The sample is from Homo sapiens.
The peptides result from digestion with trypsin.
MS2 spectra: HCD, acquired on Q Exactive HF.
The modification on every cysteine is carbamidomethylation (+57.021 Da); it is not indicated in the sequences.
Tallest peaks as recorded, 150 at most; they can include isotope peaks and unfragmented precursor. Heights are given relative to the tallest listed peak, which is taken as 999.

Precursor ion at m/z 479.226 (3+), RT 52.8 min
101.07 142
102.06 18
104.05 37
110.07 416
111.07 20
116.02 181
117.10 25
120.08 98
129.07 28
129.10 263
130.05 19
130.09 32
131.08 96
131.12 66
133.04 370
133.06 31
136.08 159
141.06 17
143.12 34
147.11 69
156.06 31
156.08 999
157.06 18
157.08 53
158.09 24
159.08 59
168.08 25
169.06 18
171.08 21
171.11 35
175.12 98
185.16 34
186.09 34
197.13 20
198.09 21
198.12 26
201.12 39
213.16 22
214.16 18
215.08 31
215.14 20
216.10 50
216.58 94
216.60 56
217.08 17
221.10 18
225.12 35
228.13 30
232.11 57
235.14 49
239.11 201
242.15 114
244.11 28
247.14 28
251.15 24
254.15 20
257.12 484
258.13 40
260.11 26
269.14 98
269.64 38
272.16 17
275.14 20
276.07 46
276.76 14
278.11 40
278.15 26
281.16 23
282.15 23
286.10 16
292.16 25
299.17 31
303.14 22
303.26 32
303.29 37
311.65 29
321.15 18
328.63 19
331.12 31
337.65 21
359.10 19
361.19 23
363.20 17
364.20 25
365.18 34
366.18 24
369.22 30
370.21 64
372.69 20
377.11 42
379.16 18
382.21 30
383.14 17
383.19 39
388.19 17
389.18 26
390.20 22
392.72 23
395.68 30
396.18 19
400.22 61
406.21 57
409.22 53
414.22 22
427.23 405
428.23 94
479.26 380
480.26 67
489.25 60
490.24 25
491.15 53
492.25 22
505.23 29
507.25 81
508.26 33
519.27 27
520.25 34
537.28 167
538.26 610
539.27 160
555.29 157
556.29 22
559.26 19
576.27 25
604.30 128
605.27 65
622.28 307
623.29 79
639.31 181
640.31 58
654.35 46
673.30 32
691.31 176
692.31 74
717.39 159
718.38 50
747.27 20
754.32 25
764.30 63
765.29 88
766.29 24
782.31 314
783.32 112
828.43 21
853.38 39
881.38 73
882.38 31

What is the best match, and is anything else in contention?
KYNTDCVQGLTH [confident, 99%]

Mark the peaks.
101.07 is imm. Q, 110.07 is imm. H, 111.07 is imm. H+i, 129.07 is y(2)²⁺, 133.04 is imm. C(cam), 136.08 is imm. Y, 143.12 is internal GL-CO, 156.08 is y(1), 157.08 is y(1)+i, 158.09 is internal QG-CO, 171.11 is internal GL, 186.09 is internal QG, 197.13 is internal LT-H2O, 198.09 is internal NT-H2O, 215.14 is internal LT, 216.10 is internal NT, 217.08 is internal TD, 228.13 is internal VQ, 232.11 is internal CV-CO, 239.11 is y(2)-H2O, 254.15 is internal GLT-H2O, 257.12 is y(2), 258.13 is y(2)+i, 260.11 is internal CV, 269.14 is y(5)-H2O²⁺, 269.64 is y(5)-NH3²⁺, 272.16 is internal GLT, 275.14 is b(2)-NH3, 276.07 is internal DC, 278.11 is internal YN, 278.15 is y(5)²⁺, 292.16 is b(2), 299.17 is internal QGL, 311.65 is b(5)²⁺, 331.12 is internal NTD, 359.10 is internal TDC-H2O, 370.21 is y(3), 377.11 is internal TDC, 379.16 is internal YNT, 383.14 is b(6)-NH3²⁺, 388.19 is b(3)-H2O, 389.18 is b(3)-NH3, 400.22 is internal QGLT, 406.21 is b(3), 409.22 is y(4)-H2O, 427.23 is y(4), 428.23 is y(4)+i, 479.26 is a(4), 480.26 is a(4)+i, 489.25 is b(4)-H2O, 491.15 is internal NTDC, 507.25 is b(4), 508.26 is b(4)+i, 537.28 is y(5)-H2O, 538.26 is y(5)-NH3, 539.27 is y(5)-NH3+i, 555.29 is y(5), 556.29 is y(5)+i, 622.28 is b(5), 623.29 is b(5)+i, 654.35 is y(6), 764.30 is b(6)-H2O, 765.29 is b(6)-NH3, 782.31 is b(6), 783.32 is b(6)+i, 853.38 is a(7), 881.38 is b(7), 882.38 is b(7)+i

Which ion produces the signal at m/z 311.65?
What appears at m/z 311.65 is b(5)²⁺, namely the first 5 residues (KYNTD), charge 2+.

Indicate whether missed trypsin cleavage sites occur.
1 (after K1).

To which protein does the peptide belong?
Sodium/potassium-transporting ATPase subunit alpha-3 (ATP1A3, P13637), residues 44 to 55.